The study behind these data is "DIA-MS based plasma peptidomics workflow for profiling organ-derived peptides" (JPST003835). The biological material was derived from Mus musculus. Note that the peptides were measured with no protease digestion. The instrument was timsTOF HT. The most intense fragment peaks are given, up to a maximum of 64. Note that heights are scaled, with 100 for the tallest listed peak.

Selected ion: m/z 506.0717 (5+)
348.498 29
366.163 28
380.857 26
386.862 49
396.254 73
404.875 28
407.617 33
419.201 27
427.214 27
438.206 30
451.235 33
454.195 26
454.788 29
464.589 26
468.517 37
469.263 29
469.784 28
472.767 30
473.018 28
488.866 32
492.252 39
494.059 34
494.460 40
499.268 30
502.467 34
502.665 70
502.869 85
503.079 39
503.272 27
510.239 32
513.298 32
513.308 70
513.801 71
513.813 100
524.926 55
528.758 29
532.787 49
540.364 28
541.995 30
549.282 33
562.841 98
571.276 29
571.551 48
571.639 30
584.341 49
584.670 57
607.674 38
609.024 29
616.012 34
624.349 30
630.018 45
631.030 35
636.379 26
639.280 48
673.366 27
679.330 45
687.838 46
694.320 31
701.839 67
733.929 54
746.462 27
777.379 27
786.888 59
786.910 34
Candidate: SRHEEHERPPFVAYPHLRIR, very likely, 90%
Molecular formula: C113H172N38O29
Theoretical neutral mass: 2525.3152 Da
Error: +2.7 ppm
Backbone bonds with an ion: 8 of 19
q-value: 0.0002
Source protein: Cytochrome c oxidase subunit 6A1, mitochondrial (Cox6a1, P43024)
Location: 63-82
Taxon: Mus musculus
Observed mass: 2525.322 Da
Assigned peaks:
396.25	y6++
419.20	b10+++
469.26	y7-NH3++
502.47	precursor-H2O^5
502.67	precursor-NH3^5
502.87	precursor-NH3^5 isotope
510.24	b4
513.31	y8++
524.93	b13+++
540.36	y4-NH3
562.84	y9++
584.34	y14+++
584.67	y14+++ isotope
630.02	y15+++
636.38	y10++
639.28	b5
701.84	b11++
786.89	b13++